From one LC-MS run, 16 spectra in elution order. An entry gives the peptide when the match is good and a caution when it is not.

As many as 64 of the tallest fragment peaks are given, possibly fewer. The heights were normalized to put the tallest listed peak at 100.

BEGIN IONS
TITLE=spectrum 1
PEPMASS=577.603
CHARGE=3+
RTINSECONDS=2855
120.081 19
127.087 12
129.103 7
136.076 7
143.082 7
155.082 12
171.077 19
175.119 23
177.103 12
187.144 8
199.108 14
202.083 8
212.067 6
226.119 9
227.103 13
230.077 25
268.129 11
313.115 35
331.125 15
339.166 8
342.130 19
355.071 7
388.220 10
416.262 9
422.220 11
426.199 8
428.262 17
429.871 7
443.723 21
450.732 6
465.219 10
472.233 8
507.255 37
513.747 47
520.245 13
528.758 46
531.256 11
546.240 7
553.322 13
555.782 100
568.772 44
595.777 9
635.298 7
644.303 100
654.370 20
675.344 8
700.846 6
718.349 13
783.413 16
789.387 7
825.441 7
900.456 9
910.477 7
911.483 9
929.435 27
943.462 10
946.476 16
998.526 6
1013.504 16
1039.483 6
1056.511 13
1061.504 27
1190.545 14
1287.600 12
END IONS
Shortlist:
- NDTIPEDYETHQLR [near certain]
Theoretical neutral mass: 1729.7907 Da; Bonds covered: 11 of 13; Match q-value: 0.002; Residues the ladder does not order: N1-D2, Q12-L13
Fragment assignments: Y immonium 136.076; y1+ 175.119; a2+ 202.083; b2-H2O+ 212.067; b2+ 230.077; b3-H2O+ 313.115; b3+ 331.125; internal PED 342.130; y3+ 416.262; b4-H2O+ 426.199; y8++ 531.256; y4+ 553.322; y9++ 595.777; y10-H2O++ 635.298; y10++ 644.303; y5+ 654.370; y11++ 700.846; y6+ 783.413; y7+ 946.476; y8+ 1061.504; y9+ 1190.545; y10+ 1287.600

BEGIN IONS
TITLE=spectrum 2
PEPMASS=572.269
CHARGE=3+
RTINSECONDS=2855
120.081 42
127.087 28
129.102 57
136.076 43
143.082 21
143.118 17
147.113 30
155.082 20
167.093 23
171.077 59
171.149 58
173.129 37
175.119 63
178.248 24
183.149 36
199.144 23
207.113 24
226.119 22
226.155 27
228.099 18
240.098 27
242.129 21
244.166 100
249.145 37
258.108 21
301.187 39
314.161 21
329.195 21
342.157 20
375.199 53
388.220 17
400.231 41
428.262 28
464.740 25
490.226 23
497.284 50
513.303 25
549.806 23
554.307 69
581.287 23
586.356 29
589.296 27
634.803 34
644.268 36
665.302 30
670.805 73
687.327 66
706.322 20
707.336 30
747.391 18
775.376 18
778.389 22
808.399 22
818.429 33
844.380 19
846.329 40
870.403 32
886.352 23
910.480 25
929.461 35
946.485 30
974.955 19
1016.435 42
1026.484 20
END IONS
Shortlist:
- H[Carbamidomethyl]FPDRETWVDAER [toss-up]
- [Carbamidomethyl]-HFPDRETWVDAER [long shot]
The fragments leave the site open.
Fragment assignments (first sequence): F immonium 120.081; a1+ 167.093; y1+ 175.119; a2+ 314.161; b2+ 342.157; y3+ 375.199; y4+ 490.226; y9++ 581.287; y5+ 589.296; b10++ 670.805; y11++ 687.327; b11++ 706.322; y6+ 775.376

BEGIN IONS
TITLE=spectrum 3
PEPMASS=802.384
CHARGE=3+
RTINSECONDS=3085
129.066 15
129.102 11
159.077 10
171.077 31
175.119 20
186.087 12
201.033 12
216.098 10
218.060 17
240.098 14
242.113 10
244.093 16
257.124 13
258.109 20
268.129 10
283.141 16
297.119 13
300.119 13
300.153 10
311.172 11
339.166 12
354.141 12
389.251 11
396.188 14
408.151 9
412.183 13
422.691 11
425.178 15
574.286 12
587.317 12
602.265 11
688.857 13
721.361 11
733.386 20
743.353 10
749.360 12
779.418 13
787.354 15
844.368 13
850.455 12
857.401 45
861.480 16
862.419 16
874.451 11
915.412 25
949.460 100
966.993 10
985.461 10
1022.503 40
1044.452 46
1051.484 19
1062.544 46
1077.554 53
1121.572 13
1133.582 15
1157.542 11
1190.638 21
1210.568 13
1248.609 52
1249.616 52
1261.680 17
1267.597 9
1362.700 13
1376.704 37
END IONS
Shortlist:
- KGC[Carbamidomethyl]QQGQGAEIN[Deamidated]AISENTETLR [near certain]
Theoretical neutral mass: 2404.1289 Da; Bonds covered: 11 of 21; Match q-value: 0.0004; Residues the ladder does not order: K1-Q7, S15-E16, N17-E19, T20-L21
Fragment assignments: y1+ 175.119; internal GAE-H2O 240.098; internal QGA 257.124; internal GAE 258.109; internal IN[Deamidated]A 300.153; y3+ 389.251; b8++ 422.691; y6+ 733.386; b7+ 787.354; b8+ 844.368; b9+ 915.412; y8+ 949.460; b10+ 1044.452; y9+ 1062.544; y10+ 1133.582; b11+ 1157.542; y11+ 1248.609; y11+ isotope 1249.616

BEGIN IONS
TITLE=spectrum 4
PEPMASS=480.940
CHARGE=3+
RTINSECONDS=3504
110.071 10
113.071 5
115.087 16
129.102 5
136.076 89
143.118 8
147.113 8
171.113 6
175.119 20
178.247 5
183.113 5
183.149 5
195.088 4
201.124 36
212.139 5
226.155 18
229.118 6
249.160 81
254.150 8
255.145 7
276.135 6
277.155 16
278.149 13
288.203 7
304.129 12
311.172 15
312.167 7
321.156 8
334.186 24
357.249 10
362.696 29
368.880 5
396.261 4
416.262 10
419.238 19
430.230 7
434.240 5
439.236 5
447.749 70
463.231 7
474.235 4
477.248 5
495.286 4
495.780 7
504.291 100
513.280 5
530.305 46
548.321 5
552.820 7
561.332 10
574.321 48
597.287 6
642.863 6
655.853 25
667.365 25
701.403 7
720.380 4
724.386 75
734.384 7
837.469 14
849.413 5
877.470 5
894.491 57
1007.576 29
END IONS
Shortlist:
- LYR[Deamidated]LGLGHNQIR [very likely]
Theoretical neutral mass: 1439.7997 Da; Bonds covered: 10 of 11; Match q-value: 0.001; Residues the ladder does not order: L1-Y2
Fragment assignments: H immonium 110.071; Y immonium 136.076; internal LG-CO 143.118; internal LG 171.113; y1+ 175.119; internal GH 195.088; a2+ 249.160; b2+ 277.155; y2+ 288.203; internal YR[Deamidated] 321.156; y5++ 334.186; y6++ 362.696; y3+ 416.262; y7++ 419.238; b3+ 434.240; y8-NH3++ 439.236; y8++ 447.749; y9-NH3++ 495.780; y9++ 504.291; b9++ 513.280; y4+ 530.305; y10-NH3++ 574.321; y11-NH3++ 655.853; y5+ 667.365; y6+ 724.386; y7+ 837.469; y8-NH3+ 877.470; y8+ 894.491; y9+ 1007.576

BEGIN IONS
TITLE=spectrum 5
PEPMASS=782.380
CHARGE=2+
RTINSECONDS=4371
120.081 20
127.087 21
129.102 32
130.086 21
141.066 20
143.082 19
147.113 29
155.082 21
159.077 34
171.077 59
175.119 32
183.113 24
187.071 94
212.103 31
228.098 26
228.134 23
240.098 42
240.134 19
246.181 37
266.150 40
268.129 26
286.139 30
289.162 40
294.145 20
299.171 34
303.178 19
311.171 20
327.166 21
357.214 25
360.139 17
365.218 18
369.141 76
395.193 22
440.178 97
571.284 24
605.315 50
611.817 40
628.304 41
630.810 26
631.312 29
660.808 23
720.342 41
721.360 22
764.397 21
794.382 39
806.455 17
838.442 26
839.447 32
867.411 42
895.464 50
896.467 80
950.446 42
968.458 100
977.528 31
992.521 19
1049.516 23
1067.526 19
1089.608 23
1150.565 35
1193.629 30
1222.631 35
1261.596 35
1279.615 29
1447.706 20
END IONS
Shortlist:
- GEVQT[Dehydrated]VTFDTEEVK [likely]
- GEVQTVT[Dehydrated]FDTEEVK [long shot]
The fragments leave the site open.
Fragment assignments (first sequence): F immonium 120.081; y1-H2O+ 129.102; y1-NH3+ 130.086; y1+ 147.113; a2+ 159.077; b2+ 187.071; y2+ 246.181; b3-H2O+ 268.129; b3+ 286.139; internal VQT[Dehydrated] 311.171; y3-H2O+ 357.214; internal TEE 360.139; y5+ 605.315; y11-H2O++ 630.810; y11-H2O++ isotope 631.312; y6+ 720.342; y7+ 867.411; y8-H2O+ 950.446; y8+ 968.458; y9-H2O+ 1049.516; y9+ 1067.526; y10+ 1150.565; y11-NH3+ 1261.596

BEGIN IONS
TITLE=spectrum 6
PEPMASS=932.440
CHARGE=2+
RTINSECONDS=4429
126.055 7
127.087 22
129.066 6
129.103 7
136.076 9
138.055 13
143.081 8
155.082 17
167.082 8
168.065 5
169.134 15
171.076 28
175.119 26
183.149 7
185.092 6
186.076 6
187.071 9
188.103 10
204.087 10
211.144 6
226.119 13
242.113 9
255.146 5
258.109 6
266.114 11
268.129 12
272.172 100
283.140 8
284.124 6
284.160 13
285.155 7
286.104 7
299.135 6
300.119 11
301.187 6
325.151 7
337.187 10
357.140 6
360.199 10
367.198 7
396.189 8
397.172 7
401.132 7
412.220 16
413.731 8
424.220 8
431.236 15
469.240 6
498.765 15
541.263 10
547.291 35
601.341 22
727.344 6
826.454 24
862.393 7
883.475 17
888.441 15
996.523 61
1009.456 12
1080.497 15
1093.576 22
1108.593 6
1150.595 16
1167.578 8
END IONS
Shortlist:
- EGPVSNTVAFSTESADPR [very likely]
Theoretical neutral mass: 1862.8646 Da; Bonds covered: 7 of 17; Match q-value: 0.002; Residues the ladder does not order: E1-G2, V4-V8, S11-D16
Fragment assignments: y1+ 175.119; b2+ 187.071; y2-NH3+ 255.146; b3-H2O+ 266.114; y2+ 272.172; b3+ 284.124; internal PVS 284.160; y8+ 862.393; y9+ 1009.456; y10+ 1080.497

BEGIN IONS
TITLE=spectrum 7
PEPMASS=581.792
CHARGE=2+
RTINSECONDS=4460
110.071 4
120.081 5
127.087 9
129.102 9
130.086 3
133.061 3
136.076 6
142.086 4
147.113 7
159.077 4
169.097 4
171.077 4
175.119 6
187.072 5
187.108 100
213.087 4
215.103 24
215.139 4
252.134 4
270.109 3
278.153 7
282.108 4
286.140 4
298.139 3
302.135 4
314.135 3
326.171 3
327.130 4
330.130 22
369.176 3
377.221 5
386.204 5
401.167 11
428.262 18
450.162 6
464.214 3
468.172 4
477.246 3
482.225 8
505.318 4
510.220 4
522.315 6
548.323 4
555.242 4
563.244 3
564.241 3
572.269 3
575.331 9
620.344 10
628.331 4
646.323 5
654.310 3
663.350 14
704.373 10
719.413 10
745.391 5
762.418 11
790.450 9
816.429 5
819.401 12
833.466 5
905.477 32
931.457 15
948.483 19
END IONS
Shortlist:
- DVDAVDK[Carbamyl]VMK [very likely]
Theoretical neutral mass: 1161.5700 Da; Bonds covered: 8 of 9; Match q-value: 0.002; Residues the ladder does not order: D1-V2
Fragment assignments: y1-H2O+ 129.102; y1-NH3+ 130.086; y1+ 147.113; internal DA-CO 159.077; internal DA 187.072; a2+ 187.108; b2+ 215.103; y2+ 278.153; internal VDA 286.140; a3+ 302.135; b3+ 330.130; y3+ 377.221; internal VDK[Carbamyl] 386.204; b4+ 401.167; b5-H2O+ 482.225; y4+ 548.323; y5-NH3+ 646.323; y5+ 663.350; y6-NH3+ 745.391; y6+ 762.418; y7-NH3+ 816.429; y8-NH3+ 931.457; y8+ 948.483

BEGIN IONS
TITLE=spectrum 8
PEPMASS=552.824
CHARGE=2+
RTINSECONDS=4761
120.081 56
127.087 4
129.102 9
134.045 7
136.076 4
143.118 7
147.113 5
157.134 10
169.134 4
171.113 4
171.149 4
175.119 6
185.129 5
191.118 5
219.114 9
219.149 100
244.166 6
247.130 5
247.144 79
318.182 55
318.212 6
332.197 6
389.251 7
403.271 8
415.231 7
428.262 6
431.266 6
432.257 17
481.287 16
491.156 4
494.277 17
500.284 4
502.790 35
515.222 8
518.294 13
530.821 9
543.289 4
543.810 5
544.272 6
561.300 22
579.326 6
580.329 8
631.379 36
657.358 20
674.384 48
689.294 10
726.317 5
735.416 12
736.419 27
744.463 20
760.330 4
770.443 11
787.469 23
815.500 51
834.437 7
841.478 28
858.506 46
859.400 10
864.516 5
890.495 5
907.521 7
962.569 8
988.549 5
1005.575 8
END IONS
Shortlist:
- VFAILENK[Carbamyl]K [very likely]
Theoretical neutral mass: 1103.6339 Da; Bonds covered: 8 of 8; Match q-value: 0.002; Residues the ladder does not order: none
Fragment assignments: F immonium 120.081; y1-H2O+ 129.102; y1+ 147.113; internal AI-CO 157.134; internal AI 185.129; internal FA-CO 191.118; internal FA 219.114; a2+ 219.149; b2+ 247.144; b3+ 318.182; y2+ 318.212; internal FAI 332.197; a4+ 403.271; y3-NH3+ 415.231; b4+ 431.266; y3+ 432.257; y4-H2O+ 543.289; y4-NH3+ 544.272; y4+ 561.300; y5-NH3+ 657.358; y5+ 674.384; y6-NH3+ 770.443; y6+ 787.469; y7-NH3+ 841.478; y7+ 858.506; y8-NH3+ 988.549; y8+ 1005.575

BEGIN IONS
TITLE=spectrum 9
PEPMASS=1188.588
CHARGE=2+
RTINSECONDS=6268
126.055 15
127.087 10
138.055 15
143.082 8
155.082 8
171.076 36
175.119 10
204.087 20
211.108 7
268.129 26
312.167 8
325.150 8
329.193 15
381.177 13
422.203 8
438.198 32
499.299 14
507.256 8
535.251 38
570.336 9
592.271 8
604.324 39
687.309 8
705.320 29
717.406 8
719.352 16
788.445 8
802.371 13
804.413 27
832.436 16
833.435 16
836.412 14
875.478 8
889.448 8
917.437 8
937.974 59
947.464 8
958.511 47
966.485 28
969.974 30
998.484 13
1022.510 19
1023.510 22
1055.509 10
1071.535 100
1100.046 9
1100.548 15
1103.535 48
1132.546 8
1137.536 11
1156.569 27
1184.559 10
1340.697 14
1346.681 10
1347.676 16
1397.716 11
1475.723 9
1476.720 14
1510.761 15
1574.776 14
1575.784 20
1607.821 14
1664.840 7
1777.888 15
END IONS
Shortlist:
- IESSSPTVVEGQTLDLN[Deamidated]C[Carbamidomethyl]VVAR via the M+1 peak [likely]
- IESSSPTVVEGQ[Deamidated]TLDLN[Deamidated]C[Carbamidomethyl]VVAR [long shot]
Either deamidation, or the instrument picked a heavier isotope.
Fragment assignments (first sequence): y1+ 175.119; y5+ 604.324; y6+ 719.352; y7+ 832.436; y7+ isotope 833.435; y8+ 947.464; y19++ 1023.510; y12+ 1346.681; y12+ isotope 1347.676; y13+ 1475.723; y13+ isotope 1476.720; y14+ 1574.776; y14+ isotope 1575.784

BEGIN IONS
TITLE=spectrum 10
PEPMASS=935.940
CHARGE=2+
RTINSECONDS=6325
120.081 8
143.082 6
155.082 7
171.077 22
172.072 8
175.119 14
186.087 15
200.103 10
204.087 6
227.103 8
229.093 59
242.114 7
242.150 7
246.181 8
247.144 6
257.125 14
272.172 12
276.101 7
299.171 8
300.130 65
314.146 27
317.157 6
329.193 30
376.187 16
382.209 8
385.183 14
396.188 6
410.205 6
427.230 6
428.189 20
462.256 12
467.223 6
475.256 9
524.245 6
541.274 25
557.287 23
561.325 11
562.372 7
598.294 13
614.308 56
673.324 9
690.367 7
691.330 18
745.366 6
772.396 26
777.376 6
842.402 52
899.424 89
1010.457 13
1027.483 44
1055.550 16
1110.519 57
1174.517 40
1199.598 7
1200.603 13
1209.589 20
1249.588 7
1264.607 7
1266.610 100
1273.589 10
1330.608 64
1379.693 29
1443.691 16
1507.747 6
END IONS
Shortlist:
- [Carbamyl]-AGGAQLGVM[Oxidation]QGPMGPMGPR [very likely]
Theoretical neutral mass: 1869.8648 Da; Bonds covered: 15 of 18; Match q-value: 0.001; Residues the ladder does not order: A1-G2, P12-M13, P15-M16
Fragment assignments: internal GP 155.082; b2+ 172.072; y1+ 175.119; internal QG 186.087; internal AQ 200.103; b3+ 229.093; internal QL 242.150; internal GAQ 257.125; y2+ 272.172; internal M[Oxidation]Q 276.101; internal QLG 299.171; b4+ 300.130; internal GGAQ 314.146; y3+ 329.193; b5+ 428.189; b6-NH3+ 524.245; b6+ 541.274; y5+ 557.287; b7+ 598.294; y6+ 614.308; y8+ 842.402; y9+ 899.424; y10-NH3+ 1010.457; y10+ 1027.483; y11-CH4SO+ 1110.519; y11+ 1174.517; y12-CH4SO+ 1209.589; y13-CH4SO+ 1266.610; y12+ 1273.589; y13+ 1330.608; y14-CH4SO+ 1379.693; y14+ 1443.691; y15-CH4SO+ 1507.747

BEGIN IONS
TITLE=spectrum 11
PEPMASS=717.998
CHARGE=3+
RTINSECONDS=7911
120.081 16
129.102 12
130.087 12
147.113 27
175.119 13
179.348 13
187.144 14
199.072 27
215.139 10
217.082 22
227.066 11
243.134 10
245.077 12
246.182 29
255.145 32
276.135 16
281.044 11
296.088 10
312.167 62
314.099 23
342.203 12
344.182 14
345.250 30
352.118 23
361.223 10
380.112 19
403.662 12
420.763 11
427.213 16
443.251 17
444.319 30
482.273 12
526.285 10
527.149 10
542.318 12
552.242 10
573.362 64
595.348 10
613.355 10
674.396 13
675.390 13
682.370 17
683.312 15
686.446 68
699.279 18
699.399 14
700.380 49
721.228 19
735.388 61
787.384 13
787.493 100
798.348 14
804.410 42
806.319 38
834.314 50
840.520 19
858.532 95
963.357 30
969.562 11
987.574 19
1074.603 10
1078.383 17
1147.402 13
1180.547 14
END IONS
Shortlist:
- C[Trioxidation]EVM[Oxidation]HGIEDSEATLEVVVK [very likely]
Theoretical neutral mass: 2150.9712 Da; Bonds covered: 16 of 18; Residues the ladder does not order: C1-E2, H5-G6
Fragment assignments: y1-H2O+ 129.102; y1-NH3+ 130.087; y1+ 147.113; internal TL-CO 187.144; internal SE-H2O 199.072; internal TL 215.139; internal SE 217.082; internal ED-H2O 227.066; internal IE 243.134; internal ED 245.077; y2+ 246.182; b2+ 281.044; internal LEV 342.203; internal TLE 344.182; y3+ 345.250; a3+ 352.118; b3+ 380.112; y8-H2O++ 420.763; internal TLEV 443.251; y4+ 444.319; b4+ 527.149; y5+ 573.362; y6+ 686.446; b6+ 721.228; y7+ 787.493; a7+ 806.319; b7+ 834.314; y8-H2O+ 840.520; y8+ 858.532; b8+ 963.357; y9-H2O+ 969.562; y9+ 987.574; y10+ 1074.603; b9+ 1078.383; b10-H2O+ 1147.402

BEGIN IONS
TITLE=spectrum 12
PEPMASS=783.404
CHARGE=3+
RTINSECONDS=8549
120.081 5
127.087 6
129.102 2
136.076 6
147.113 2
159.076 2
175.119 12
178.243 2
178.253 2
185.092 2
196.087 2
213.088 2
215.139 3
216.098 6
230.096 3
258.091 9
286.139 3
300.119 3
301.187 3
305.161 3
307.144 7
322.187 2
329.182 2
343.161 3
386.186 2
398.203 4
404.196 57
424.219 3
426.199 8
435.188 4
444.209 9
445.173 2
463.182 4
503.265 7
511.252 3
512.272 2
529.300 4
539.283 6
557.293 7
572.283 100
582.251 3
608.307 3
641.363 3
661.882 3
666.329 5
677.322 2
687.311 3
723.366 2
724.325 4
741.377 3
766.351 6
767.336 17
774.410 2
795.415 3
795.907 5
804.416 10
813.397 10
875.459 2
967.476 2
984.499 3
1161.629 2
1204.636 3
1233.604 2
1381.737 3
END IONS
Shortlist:
- TGGLDLPSPPTGASLK[Carbamyl]FYVPC[Carbamidomethyl]K [very likely]
Theoretical neutral mass: 2347.1882 Da; Bonds covered: 13 of 21; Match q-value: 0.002; Residues the ladder does not order: T1-G2, P7-S8, P9-L15
Fragment assignments: F immonium 120.081; y1-H2O+ 129.102; Y immonium 136.076; y1+ 147.113; b2+ 159.076; internal PS 185.092; b3+ 216.098; internal PC[Carbamidomethyl]-CO 230.096; internal PC[Carbamidomethyl] 258.091; internal GLD 286.139; a4+ 301.187; y2+ 307.144; b4+ 329.182; internal GGLD 343.161; y3-H2O+ 386.186; y3+ 404.196; internal PPTGA 424.219; b5-H2O+ 426.199; b5+ 444.209; y4+ 503.265; internal PPTGAS 511.252; a6+ 529.300; b6-H2O+ 539.283; b6+ 557.293; y5+ 666.329; b8-H2O+ 723.366; b8+ 741.377; y14-H2O++ 795.415; y14-NH3++ 795.907; y14++ 804.416; y6+ 813.397; y7-NH3+ 967.476; y7+ 984.499; b14-H2O+ 1233.604

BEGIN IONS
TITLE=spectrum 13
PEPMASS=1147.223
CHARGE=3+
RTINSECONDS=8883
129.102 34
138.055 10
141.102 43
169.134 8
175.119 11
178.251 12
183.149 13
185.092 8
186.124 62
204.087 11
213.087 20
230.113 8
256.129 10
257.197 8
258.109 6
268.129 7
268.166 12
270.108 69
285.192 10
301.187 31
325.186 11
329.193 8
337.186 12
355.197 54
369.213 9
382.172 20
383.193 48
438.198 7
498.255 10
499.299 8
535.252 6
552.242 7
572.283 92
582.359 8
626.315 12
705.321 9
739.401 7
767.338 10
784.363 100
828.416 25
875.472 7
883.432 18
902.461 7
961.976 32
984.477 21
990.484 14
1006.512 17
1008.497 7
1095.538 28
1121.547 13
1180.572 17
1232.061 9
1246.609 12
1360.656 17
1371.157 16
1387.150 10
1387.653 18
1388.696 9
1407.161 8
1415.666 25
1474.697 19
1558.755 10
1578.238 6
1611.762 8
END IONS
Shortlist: not identified

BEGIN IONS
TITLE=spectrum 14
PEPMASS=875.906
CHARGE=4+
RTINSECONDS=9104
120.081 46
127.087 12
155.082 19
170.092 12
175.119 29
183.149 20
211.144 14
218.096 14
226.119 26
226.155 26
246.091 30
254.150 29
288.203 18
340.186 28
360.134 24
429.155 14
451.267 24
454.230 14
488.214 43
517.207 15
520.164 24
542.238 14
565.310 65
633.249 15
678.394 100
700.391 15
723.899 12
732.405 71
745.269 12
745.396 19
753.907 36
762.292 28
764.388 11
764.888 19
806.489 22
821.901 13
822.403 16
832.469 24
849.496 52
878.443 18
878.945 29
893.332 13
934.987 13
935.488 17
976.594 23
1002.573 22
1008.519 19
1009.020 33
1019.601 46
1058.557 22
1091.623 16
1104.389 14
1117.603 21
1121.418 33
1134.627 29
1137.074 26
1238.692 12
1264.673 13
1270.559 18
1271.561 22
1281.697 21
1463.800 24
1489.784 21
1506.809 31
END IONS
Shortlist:
- NMNC[Carbamidomethyl]IEMGGNPLENSGFEPGAFDGLK[Carbamyl]LNYLR [very likely]
Theoretical neutral mass: 3499.5959 Da; Bonds covered: 17 of 30; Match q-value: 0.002; Residues the ladder does not order: N1-M2, G8-N10, P11-E18, P19-A21, G24-L25
Fragment assignments: F immonium 120.081; internal PG-CO 127.087; internal PG 155.082; y1+ 175.119; internal PL-CO 183.149; internal PL 211.144; a2+ 218.096; internal PGA 226.119; b2+ 246.091; y2+ 288.203; internal PLE 340.186; b3+ 360.134; y3+ 451.267; internal NPLE 454.230; internal PGAFD 488.214; internal NC[Carbamidomethyl]IE 517.207; b4+ 520.164; y4+ 565.310; b5+ 633.249; y5+ 678.394; b6-NH3+ 745.269; y13-NH3++ 745.396; y13++ 753.907; b6+ 762.292; y6-NH3+ 832.469; y6+ 849.496; b7+ 893.332; y8-NH3+ 1002.573; y8+ 1019.601; b10-NH3+ 1104.389; y9-NH3+ 1117.603; b10+ 1121.418; y9+ 1134.627; y10-NH3+ 1264.673; y10+ 1281.697; y13-NH3+ 1489.784; y13+ 1506.809

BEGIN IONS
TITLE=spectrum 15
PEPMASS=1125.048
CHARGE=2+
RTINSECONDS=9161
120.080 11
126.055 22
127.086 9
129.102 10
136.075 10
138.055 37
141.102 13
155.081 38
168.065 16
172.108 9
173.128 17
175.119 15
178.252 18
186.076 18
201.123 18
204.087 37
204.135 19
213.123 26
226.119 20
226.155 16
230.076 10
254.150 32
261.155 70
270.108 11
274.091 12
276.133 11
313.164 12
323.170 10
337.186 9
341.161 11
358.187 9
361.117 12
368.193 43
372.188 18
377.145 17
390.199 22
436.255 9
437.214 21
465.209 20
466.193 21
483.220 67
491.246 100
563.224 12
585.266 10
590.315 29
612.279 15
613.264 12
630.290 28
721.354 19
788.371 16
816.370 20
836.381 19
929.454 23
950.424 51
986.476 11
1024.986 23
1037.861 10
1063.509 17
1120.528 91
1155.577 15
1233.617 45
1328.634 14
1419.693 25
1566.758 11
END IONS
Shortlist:
- SLPGVNDFWLGINDMVTE[Carbamidomethyl]GK [long shot]
- SLPGVNDFWLGINDMVTEGK[Carbamidomethyl] [long shot]
The fragments leave the site open.
Fragment assignments (first sequence): F immonium 120.080; y1-H2O+ 129.102; a2+ 173.128; b2+ 201.123; y2+ 204.135; internal PGV 254.150; b4-H2O+ 337.186; internal NDM 361.117; internal PGVN 368.193; y3-H2O+ 372.188; internal NDF 377.145; y3+ 390.199; b5-H2O+ 436.255; internal PGVND 483.220; y4+ 491.246; internal NDFW 563.224; y5+ 590.315; internal PGVNDF 630.290; y6+ 721.354; y7+ 836.381; y8+ 950.424; y18++ 1024.986; y9+ 1063.509; y10+ 1120.528; y11+ 1233.617; y12+ 1419.693; y13+ 1566.758

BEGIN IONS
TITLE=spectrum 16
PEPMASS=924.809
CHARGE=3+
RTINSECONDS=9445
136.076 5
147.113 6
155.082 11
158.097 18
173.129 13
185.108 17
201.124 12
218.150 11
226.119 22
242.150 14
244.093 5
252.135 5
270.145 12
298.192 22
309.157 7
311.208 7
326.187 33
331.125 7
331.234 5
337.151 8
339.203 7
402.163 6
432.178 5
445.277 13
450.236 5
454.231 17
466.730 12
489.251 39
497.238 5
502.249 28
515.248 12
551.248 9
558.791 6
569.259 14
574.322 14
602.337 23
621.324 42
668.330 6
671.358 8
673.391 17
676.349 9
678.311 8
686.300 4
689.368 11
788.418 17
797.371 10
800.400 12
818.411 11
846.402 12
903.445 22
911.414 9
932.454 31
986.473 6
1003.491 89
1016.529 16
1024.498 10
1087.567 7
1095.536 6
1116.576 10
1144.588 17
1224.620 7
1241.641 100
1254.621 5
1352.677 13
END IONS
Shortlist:
- [Delta:H(2)C(2)]-WLYLSENALSSLQPGALDDVENLAK [very likely]
Theoretical neutral mass: 2771.4018 Da; Bonds covered: 20 of 24; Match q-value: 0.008; Residues the ladder does not order: W1-L2, S10-Q13
Fragment assignments: Y immonium 136.076; y1+ 147.113; internal PG 155.082; a1+ 185.108; y2-NH3+ 201.124; y2+ 218.150; internal QP 226.119; internal LQ 242.150; internal EN 244.093; a2+ 298.192; b2+ 326.187; internal SEN 331.125; y3+ 331.234; internal LQP 339.203; internal SENA 402.163; y4+ 445.277; internal PGALD 454.231; b3+ 489.251; internal PGALDD 569.259; y5+ 574.322; b4+ 602.337; y12++ 621.324; b5-H2O+ 671.358; y6+ 673.391; y13-H2O++ 676.349; b5+ 689.368; y7+ 788.418; b6-H2O+ 800.400; b6+ 818.411; y8+ 903.445; b7+ 932.454; b8-NH3+ 986.473; b8+ 1003.491; y9+ 1016.529; y10+ 1087.567; b9+ 1116.576; y11+ 1144.588; y12-NH3+ 1224.620; y12+ 1241.641; y13-NH3+ 1352.677

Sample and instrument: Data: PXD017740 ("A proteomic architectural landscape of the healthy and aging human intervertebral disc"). The origin of the sample is Homo sapiens. Spatial proteomics of human lumbar intervertebral discs from a young and an aged cadaver, sampling 11 locations (outer and inner annulus fibrosus, nucleus pulposus and transition zone) across three disc levels to build a reference proteome and describe age-related changes. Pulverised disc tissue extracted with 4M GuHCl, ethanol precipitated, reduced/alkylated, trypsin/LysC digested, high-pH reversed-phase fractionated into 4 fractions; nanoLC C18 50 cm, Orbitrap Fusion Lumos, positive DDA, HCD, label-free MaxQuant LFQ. Conditions of this sample: material: intervertebral disc; extract: 4M guanidine hydrochloride extract, tryptic peptides; fraction: high pH reversed-phase fraction 2. Enzymatic digestion was performed using trypsin. Mass spectrometer Orbitrap Fusion Lumos, fragmentation HCD.